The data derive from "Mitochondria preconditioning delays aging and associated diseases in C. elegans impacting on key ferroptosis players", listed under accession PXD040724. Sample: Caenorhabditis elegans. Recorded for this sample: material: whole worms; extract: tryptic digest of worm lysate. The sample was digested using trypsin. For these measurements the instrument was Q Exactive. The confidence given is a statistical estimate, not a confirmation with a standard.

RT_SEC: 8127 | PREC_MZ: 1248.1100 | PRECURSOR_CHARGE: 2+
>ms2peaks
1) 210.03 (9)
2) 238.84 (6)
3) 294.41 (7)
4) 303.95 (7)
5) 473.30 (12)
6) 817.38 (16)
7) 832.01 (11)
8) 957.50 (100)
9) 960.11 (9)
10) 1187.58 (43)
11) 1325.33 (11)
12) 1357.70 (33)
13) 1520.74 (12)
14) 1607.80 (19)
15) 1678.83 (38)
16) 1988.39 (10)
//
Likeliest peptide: MIDNPFVASYAVTEPGAGSDVAGVK (prob. 0.90)
Molecular formula: C110H171N27O37S
Monoisotopic mass: 2494.2050 Da
Precursor mass error: +0.2 ppm
Intensity explained: 80%
Backbone bonds with an ion: 7 of 24
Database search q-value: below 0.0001
From protein: Medium-chain specific acyl-CoA dehydrogenase, mitochondrial (acdh-7, Q22781)
Position in protein: 136-160
Observed mass: 2494.205 Da
Peak labels: {"473.30": "y5", "817.38": "b7", "957.50": "y11", "1187.58": "y13", "1357.70": "y15", "1520.74": "y16", "1607.80": "y17", "1678.83": "y18"}